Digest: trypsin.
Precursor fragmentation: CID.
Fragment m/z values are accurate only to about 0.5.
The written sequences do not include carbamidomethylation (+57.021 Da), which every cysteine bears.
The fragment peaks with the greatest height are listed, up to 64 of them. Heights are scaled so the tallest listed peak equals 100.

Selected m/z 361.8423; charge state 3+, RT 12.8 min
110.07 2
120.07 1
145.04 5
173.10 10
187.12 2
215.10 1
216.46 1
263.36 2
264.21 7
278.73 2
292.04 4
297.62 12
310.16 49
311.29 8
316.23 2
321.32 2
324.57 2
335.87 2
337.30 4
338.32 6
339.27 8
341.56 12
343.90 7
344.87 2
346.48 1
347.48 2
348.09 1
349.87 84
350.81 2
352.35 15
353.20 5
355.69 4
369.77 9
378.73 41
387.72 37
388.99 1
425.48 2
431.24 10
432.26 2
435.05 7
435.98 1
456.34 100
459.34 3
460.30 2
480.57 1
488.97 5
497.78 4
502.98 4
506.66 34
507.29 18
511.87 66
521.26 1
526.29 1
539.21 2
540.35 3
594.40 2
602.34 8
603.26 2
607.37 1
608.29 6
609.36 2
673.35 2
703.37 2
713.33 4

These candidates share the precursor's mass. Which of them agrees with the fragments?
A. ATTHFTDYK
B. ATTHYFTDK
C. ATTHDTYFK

It is A, ATTHFTDYK.

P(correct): 98%
Peak labels: 456.34 y7++; 310.16 y2; 378.73 b7-H2O++; 387.72 b7++; 506.66 y8++; 173.10 b2; 145.04 a2; 337.30 y5++; 540.35 b5-H2O